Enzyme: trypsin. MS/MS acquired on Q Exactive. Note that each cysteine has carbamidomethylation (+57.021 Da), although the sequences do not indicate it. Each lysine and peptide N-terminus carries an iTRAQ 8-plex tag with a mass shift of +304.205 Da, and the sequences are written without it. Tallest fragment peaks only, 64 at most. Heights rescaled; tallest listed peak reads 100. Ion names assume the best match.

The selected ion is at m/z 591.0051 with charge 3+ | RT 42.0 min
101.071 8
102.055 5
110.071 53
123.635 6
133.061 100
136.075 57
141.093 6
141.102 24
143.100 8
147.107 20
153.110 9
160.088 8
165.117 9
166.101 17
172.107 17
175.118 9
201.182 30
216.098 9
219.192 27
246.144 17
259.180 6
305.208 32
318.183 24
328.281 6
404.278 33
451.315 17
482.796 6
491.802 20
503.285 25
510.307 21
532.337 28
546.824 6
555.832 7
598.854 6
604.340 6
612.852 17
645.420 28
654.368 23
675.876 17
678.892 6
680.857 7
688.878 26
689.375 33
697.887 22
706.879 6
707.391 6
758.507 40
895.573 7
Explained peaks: {"133.061": "y1", "246.144": "y2", "404.278": "b1", "532.337": "b2", "645.420": "b3", "758.507": "b4", "895.573": "b5", "491.802": "b6 2+", "555.832": "b7 2+", "612.852": "b8 2+", "482.796": "b6-H2O 2+", "546.824": "b7-H2O 2+", "604.340": "b8-NH3 2+", "654.368": "b9-H2O 2+", "697.887": "b10-H2O 2+", "216.098": "int SQ", "101.071": "immonium Q", "110.071": "immonium H"}
Leading candidate: VQLLHSQNTSLIN 99%
Elemental formula: C70[13C]7H131N22[15N]O24
Error: -0.4 ppm
Intensity explained: 47%
Cleavages seen: 10 of 12
Measured neutral mass: 1769.993 Da
Cleavage: one end was not made by the enzyme
Stretches of unproven order: T9-L11